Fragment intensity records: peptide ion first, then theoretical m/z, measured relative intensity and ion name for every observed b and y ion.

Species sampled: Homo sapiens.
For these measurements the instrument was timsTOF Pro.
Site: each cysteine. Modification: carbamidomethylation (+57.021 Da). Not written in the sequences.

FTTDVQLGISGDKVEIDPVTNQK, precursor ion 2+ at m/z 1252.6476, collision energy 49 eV
[
686.38, 100.00 y6
692.33, 37.77 b6
805.41, 65.04 b7
914.49, 34.96 y8
1442.75, 18.88 y13
]

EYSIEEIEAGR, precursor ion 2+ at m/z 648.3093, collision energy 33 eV
[
293.11, 37.28 b2
303.18, 37.28 y3
380.15, 37.99 b3
432.22, 32.25 y4
545.30, 68.80 y5
622.27, 30.10 b5
674.35, 74.56 y6
803.39, 100.00 y7
916.47, 55.18 y8
993.44, 27.25 b8
1003.51, 94.29 y9
]

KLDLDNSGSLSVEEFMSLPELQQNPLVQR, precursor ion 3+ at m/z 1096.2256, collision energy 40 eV
[
303.18, 24.73 y2
402.25, 58.45 y3
585.32, 43.36 b5
612.38, 25.81 y5
661.36, 100.00 y11 2+
699.37, 11.83 b6
717.91, 31.91 y12 2+
726.43, 25.10 y6
744.36, 44.09 b14 2+
817.90, 42.29 b15 2+
854.48, 31.54 y7
883.42, 46.61 b16 2+
926.94, 26.88 b17 2+
930.45, 15.42 b9
982.54, 36.21 y8
983.48, 19.71 b18 2+
1096.53, 40.50 b20 2+
1153.07, 25.81 b21 2+
1224.67, 17.92 y10
1321.72, 25.81 y11
1443.22, 37.65 b26 2+
]

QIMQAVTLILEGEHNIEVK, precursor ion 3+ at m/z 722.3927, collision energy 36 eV
[
373.19, 72.51 b3
463.24, 61.08 y8 2+
501.25, 54.20 b4
572.29, 61.08 b5
584.30, 74.02 y10 2+
602.35, 71.00 y5
671.35, 58.79 b6
739.41, 88.53 y6
747.91, 54.20 y13 2+
772.40, 61.82 b7
782.41, 39.70 b14 2+
797.45, 58.01 y14 2+
832.96, 63.38 y15 2+
868.45, 39.70 y7
896.99, 72.51 y16 2+
925.47, 45.80 y8
962.51, 51.90 y17 2+
1054.52, 51.12 y9
1167.60, 100.00 y10
]

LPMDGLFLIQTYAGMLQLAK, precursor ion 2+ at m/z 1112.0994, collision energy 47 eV
[
211.14, 30.22 b2
331.23, 35.21 y3
457.21, 30.91 b4
459.29, 36.87 y4
514.23, 32.89 b5
572.38, 13.95 y5
627.32, 69.78 b6
760.44, 60.16 y7
774.39, 100.00 b7
831.48, 35.55 y8
887.47, 28.25 b8
994.54, 24.58 y9
1000.55, 52.15 b9
1095.59, 28.25 y10
1128.61, 38.87 b10
1223.65, 40.21 y11
1229.66, 11.96 b11
1336.73, 11.63 y12
1449.81, 12.95 y13
1463.76, 7.31 b13
1596.88, 9.30 y14
]

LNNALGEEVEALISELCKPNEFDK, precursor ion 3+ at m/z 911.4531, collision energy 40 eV
[
342.18, 69.15 b3
413.21, 52.36 b4
526.30, 49.53 b5
538.25, 72.00 y4
640.30, 100.00 y10 2+
749.35, 53.29 y6
796.90, 85.97 y13 2+
832.42, 85.97 y14 2+
841.41, 72.94 b8
946.48, 88.83 y16 2+
1011.00, 76.66 y17 2+
1037.47, 36.47 y8
1075.52, 60.77 y18 2+
1104.03, 62.63 y19 2+
1160.57, 61.70 y20 2+
1253.64, 100.00 b12
1479.71, 34.57 y12
]

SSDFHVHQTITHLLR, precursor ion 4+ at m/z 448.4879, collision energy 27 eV
[
288.20, 43.87 y2
401.29, 54.20 y3
538.35, 30.96 y4
559.83, 87.74 y9 2+
639.39, 45.17 y5
751.42, 19.36 y12 2+
752.48, 100.00 y6
853.53, 56.15 y7
938.41, 50.34 b8
981.58, 20.00 y8
1118.64, 30.32 y9
]

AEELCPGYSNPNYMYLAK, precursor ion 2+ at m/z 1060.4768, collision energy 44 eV
[
330.13, 87.70 b3
443.21, 58.69 b4
494.30, 63.04 y4
603.24, 75.34 b5
625.34, 97.12 y5
700.30, 63.77 b6
757.32, 65.92 b7
788.40, 23.91 y6
920.38, 49.27 b8
999.50, 31.88 y8
1007.41, 34.79 b9
1113.54, 100.00 y9
1121.46, 36.23 b10
1200.57, 52.20 y10
1420.66, 52.88 y12
1517.71, 63.77 y13
]

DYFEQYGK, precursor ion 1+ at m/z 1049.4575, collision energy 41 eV
[
426.17, 87.11 b3
495.26, 100.00 y4
624.30, 100.00 y5
683.27, 87.11 b5
771.37, 46.53 y6
846.33, 46.53 b6
903.35, 82.18 b7
]

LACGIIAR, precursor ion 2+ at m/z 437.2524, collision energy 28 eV
[
359.24, 100.00 y3
402.18, 62.26 b4
472.32, 68.85 y4
529.35, 50.88 y5
689.38, 98.19 y6
760.41, 61.08 y7
]